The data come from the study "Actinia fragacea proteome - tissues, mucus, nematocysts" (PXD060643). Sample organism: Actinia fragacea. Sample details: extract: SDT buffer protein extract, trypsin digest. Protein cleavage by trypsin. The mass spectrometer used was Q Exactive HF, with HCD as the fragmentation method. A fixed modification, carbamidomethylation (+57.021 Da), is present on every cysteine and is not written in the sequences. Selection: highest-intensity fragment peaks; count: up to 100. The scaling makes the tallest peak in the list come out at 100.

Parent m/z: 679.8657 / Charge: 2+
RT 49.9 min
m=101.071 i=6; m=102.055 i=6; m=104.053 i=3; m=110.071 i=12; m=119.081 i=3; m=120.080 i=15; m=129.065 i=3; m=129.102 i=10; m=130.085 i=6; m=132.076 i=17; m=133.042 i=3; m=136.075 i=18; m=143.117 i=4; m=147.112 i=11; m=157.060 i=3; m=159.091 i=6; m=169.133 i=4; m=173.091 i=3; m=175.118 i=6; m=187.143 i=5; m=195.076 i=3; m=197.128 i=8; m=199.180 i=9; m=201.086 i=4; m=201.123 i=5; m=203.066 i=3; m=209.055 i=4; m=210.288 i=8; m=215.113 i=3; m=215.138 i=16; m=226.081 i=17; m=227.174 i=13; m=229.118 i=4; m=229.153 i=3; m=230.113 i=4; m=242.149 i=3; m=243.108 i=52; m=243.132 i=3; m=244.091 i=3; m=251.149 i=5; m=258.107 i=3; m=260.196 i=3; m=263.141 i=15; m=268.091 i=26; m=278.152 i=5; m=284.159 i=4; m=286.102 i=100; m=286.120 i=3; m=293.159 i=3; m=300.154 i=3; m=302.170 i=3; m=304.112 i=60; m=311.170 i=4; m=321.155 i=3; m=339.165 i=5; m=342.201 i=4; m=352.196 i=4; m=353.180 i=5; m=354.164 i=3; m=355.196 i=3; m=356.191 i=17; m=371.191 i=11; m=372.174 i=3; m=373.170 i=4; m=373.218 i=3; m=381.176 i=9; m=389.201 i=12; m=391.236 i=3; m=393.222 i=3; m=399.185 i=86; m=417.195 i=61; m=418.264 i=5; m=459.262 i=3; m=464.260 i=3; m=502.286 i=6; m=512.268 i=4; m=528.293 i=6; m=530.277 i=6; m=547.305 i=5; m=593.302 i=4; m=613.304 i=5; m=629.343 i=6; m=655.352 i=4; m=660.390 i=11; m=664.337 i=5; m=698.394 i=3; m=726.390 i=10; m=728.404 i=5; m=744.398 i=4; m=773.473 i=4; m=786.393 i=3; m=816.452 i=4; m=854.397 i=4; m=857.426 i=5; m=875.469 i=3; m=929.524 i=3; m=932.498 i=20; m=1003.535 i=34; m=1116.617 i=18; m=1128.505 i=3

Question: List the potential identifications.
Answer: NQIAGFVTHLMK (99%)

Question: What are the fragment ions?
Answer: 101.071 [imm(Q)], 104.053 [imm(M)], 110.071 [imm(H)], 120.080 [imm(F)], 129.102 [y1-18], 130.085 [y1-17], 147.112 [y1], 215.113 [a2], 226.081 [b2-17], 242.149 [IAG internal], 243.108 [b2], 278.152 [y2], 339.165 [b3-17], 352.196 [THL internal], 356.191 [b3], 391.236 [y3], 528.293 [y4], 613.304 [b6-18], 629.343 [y5], 728.404 [y6], 875.469 [y7], 932.498 [y8], 1003.535 [y9], 1116.617 [y10]

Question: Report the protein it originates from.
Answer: Small ribosomal subunit protein eS17 (LOC116303643, A0A6P8IRT2, Actinia tenebrosa), residues 48 to 59.

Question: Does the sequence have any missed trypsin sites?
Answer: Missed sites: 0.

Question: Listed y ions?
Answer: y1, y2, y3, y4, y5, y6, y7, y8, y9 and y10.